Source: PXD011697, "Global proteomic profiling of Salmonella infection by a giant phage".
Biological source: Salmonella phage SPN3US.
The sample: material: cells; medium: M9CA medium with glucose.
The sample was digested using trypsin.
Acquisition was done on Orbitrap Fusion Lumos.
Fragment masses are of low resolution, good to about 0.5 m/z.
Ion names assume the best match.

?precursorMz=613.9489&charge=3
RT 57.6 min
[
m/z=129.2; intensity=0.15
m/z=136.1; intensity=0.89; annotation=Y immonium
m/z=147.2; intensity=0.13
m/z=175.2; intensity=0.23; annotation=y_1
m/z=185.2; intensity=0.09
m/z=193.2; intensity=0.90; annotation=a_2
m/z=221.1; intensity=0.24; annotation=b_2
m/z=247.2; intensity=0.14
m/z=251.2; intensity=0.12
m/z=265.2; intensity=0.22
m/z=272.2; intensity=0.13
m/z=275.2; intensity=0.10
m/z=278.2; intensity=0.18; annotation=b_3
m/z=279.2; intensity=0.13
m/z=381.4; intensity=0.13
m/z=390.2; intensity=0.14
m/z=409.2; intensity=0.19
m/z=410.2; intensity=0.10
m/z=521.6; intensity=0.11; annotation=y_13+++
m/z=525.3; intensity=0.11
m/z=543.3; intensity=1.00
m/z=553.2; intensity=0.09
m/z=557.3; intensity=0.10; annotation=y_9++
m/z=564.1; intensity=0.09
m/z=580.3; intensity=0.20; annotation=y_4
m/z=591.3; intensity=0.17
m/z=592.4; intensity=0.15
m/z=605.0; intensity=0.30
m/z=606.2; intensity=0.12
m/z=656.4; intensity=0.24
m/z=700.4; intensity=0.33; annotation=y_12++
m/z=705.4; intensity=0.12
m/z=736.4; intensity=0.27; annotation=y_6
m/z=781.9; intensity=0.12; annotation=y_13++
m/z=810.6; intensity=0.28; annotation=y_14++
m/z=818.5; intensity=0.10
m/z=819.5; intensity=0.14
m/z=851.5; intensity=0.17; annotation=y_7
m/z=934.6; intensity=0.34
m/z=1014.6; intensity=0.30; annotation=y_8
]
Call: GYGYGNDVYDGVYNKR
Conf.: 0.99
Elemental formula: C82H114N22O27
Calculated monoisotopic mass: 1838.8224 Da
Share of listed intensity explained: 48%
Cleavages seen: 9 of 15
Measured neutral mass: 1838.825 Da